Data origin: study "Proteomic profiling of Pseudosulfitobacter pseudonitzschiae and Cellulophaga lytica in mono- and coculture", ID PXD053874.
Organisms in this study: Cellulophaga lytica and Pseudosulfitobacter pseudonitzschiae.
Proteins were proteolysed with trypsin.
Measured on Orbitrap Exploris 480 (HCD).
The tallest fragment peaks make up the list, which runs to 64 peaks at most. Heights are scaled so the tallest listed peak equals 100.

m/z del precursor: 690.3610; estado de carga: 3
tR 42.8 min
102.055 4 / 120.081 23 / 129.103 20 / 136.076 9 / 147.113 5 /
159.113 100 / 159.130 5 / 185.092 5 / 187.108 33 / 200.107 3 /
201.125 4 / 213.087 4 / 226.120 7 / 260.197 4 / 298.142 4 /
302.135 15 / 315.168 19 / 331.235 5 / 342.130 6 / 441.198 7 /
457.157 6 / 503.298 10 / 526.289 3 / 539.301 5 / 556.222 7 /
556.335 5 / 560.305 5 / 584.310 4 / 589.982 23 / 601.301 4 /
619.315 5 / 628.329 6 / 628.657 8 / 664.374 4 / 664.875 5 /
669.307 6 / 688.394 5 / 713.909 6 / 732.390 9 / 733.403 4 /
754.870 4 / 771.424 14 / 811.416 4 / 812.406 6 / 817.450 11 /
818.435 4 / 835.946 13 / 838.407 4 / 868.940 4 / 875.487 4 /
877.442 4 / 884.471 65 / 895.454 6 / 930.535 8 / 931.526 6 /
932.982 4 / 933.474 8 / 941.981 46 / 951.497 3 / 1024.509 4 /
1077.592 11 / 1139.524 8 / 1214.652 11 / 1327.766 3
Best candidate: SVDPEDVLHFIEKNDALK
Match confidence: 0.99
PTMs: none
Molecular formula: C92H145N23O31
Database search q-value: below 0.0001
Observed mass: 2068.061 Da
Ions assigned: 159.113 -> a2+, 884.471 -> y15++, 941.981 -> y16++, 187.108 -> b2+, 589.982 -> y15+++, 120.081 -> imm. F, 129.103 -> y1-H2O+, 302.135 -> b3+, 771.424 -> y13++, 835.946 -> y14++, 1214.652 -> y10+, 1077.592 -> y9+, 817.450 -> y7+, 930.535 -> y8+, 933.474 -> y16-NH3++, 441.198 -> VDPE internal, 812.406 -> b14++, 457.157 -> DPED internal, 342.130 -> DPE internal, 713.909 -> y12++, 539.301 -> y9++, 185.092 -> DP-CO internal, 688.394 -> y6+, 147.113 -> y1+, 331.235 -> y3+, 664.875 -> y11++ 13C, 560.305 -> y5+, 664.374 -> y11++, 260.197 -> y2+, 102.055 -> imm. E, 213.087 -> DP internal, 932.982 -> y16-H2O++